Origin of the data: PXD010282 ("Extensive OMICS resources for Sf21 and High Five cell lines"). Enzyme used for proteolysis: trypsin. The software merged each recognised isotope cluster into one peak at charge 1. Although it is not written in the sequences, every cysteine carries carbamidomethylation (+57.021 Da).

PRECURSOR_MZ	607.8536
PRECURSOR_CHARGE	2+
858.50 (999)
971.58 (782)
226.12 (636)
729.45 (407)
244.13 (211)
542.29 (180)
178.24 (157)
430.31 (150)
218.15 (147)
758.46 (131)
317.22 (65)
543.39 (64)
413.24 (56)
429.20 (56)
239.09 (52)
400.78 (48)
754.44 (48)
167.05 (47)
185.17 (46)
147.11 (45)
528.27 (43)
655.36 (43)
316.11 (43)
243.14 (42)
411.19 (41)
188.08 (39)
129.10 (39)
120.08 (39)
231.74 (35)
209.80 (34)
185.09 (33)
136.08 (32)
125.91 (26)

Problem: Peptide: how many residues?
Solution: Residue count: 12.

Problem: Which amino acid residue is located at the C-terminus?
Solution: K, that is, lysine.

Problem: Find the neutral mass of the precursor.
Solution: The value is 1213.693 Da, the product of (m/z − 1.00728) and 2.

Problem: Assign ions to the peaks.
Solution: [(147.11, "y1 +K"), (218.15, "y2 +A"), (317.22, "y3 +V"), (430.31, "y4 +L"), (543.39, "y5 +L"), (729.45, "y7 +DA"), (858.50, "y8 +E"), (971.58, "y9 +L"), (244.13, "b3 +GSV"), (129.10, "y1-H2O"), (226.12, "b3-H2O"), (243.14, "internal-LE"), (316.11, "internal-EDA"), (413.24, "internal-DALL"), (429.20, "internal-LEDA")]

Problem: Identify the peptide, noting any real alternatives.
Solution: GSVLEDALLVAK (high)

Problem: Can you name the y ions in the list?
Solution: y1, y2, y3, y4, y5, y7, y8 and y9.

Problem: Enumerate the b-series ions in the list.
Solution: b3.

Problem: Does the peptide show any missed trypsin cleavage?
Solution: The peptide contains none.